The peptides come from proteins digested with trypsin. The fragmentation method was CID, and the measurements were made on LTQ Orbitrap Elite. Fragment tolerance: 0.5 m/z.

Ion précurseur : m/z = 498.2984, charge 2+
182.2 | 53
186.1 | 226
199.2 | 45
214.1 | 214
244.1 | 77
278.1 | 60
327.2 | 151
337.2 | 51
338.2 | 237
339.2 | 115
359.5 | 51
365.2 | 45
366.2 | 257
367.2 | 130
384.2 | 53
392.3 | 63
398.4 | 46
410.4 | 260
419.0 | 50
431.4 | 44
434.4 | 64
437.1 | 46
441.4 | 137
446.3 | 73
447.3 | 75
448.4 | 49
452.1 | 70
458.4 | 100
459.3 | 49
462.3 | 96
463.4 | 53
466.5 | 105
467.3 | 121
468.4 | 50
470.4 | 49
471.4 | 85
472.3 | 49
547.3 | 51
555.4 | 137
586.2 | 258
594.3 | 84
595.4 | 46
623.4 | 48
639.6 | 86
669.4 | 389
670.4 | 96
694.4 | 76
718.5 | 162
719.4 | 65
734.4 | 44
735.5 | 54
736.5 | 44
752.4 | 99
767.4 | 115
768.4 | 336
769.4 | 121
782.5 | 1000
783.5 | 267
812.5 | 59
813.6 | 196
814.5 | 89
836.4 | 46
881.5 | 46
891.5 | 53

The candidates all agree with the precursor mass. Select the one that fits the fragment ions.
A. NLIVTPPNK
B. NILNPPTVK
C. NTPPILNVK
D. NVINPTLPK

Select D (NVINPTLPK). Matching b and y ions: 4 for A, 3 for B, 4 for C and 12 for D.

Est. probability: 99%
Peak annotations:
244.1,y2 +PK
458.4,y4 +TL
555.4,y5 +P
278.1,y5^2
669.4,y6 +N
782.5,y7 +I
881.5,y8 +V
214.1,b2 +NV
327.2,b3 +I
752.4,b7
734.4,b7-H2O
735.5,b7-NH3
186.1,a2
441.4,y8^2 or b4
670.4,y6 M+1
783.5,y7 M+1